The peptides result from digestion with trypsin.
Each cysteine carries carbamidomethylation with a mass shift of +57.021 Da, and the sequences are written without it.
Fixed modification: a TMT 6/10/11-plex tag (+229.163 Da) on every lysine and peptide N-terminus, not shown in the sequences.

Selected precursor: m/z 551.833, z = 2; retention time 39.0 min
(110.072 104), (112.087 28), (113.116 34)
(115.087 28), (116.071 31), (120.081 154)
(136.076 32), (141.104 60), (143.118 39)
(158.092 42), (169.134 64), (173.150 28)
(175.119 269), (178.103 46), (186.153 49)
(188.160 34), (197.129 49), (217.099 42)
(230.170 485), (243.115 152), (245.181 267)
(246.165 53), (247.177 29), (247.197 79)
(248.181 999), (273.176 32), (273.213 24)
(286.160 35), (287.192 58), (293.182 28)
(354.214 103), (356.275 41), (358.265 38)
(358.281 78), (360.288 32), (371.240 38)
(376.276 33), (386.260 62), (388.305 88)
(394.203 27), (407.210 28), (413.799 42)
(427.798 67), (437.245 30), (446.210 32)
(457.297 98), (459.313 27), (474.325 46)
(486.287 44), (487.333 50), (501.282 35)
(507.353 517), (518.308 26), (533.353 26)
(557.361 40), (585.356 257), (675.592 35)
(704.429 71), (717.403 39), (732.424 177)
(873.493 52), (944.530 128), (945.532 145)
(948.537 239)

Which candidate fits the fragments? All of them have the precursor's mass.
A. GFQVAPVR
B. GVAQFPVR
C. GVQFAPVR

The answer is B. Matching the b and y ions to the spectrum gives 4 for A, 9 for B and 6 for C.

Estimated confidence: 0.99
Matched peaks: [(112.087, "immonium R-NH3"), (120.081, "immonium F"), (158.092, "y1-NH3"), (175.119, "y1"), (230.170, "intact tag"), (287.192, "b1"), (354.214, "y3-NH3"), (358.265, "a2"), (371.240, "y3"), (386.260, "b2"), (457.297, "b3"), (501.282, "y4-NH3"), (518.308, "y4"), (557.361, "a4"), (585.356, "b4"), (704.429, "a5"), (717.403, "y6"), (732.424, "b5")]